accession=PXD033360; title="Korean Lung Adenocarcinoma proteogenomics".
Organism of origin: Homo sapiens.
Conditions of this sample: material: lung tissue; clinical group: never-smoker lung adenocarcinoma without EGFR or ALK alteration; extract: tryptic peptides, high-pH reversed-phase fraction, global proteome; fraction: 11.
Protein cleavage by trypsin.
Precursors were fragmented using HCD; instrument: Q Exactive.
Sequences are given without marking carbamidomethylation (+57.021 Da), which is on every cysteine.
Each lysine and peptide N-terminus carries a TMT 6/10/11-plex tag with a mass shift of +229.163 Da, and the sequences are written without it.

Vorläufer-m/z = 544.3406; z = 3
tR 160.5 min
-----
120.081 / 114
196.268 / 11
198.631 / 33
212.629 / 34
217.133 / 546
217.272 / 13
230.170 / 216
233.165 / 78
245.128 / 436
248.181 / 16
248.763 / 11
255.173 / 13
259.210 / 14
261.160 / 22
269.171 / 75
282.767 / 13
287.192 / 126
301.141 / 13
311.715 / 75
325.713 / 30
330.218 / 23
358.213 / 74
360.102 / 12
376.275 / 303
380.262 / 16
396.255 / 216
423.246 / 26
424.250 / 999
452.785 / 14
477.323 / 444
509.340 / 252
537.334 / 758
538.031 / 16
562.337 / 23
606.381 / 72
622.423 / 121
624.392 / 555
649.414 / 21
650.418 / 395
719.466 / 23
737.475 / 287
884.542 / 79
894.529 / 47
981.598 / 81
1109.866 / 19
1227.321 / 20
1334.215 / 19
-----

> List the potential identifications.
GHLIPFIFTK
Reliability: secure

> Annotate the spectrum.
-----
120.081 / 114 [imm F]
196.268 / 11 [?]
198.631 / 33 [?]
212.629 / 34 [b(2)^2]
217.133 / 546 [int(PF-28)]
217.272 / 13 [?]
230.170 / 216 [whole tag]
233.165 / 78 [int(FI-28)]
245.128 / 436 [int(PF)]
248.181 / 16 [?]
248.763 / 11 [?]
255.173 / 13 [?]
259.210 / 14 [?]
261.160 / 22 [int(FI)]
269.171 / 75 [b(3)^2]
282.767 / 13 [?]
287.192 / 126 [b(1)]
301.141 / 13 [?]
311.715 / 75 [?]
325.713 / 30 [b(4)^2]
330.218 / 23 [?]
358.213 / 74 [int(IPF)]
360.102 / 12 [?]
376.275 / 303 [y(1)]
380.262 / 16 [?]
396.255 / 216 [a(2)]
423.246 / 26 [?]
424.250 / 999 [b(2)]
452.785 / 14 [?]
477.323 / 444 [y(2)]
509.340 / 252 [a(3)]
537.334 / 758 [b(3)]
538.031 / 16 [?]
562.337 / 23 [?]
606.381 / 72 [y(3)-18]
622.423 / 121 [a(4)]
624.392 / 555 [y(3)]
649.414 / 21 [?]
650.418 / 395 [b(4)]
719.466 / 23 [y(4)-18]
737.475 / 287 [y(4)]
884.542 / 79 [y(5)]
894.529 / 47 [?]
981.598 / 81 [y(6)]
1109.866 / 19 [?]
1227.321 / 20 [?]
1334.215 / 19 [?]
-----

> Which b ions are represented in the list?
b1, b2, b3 and b4.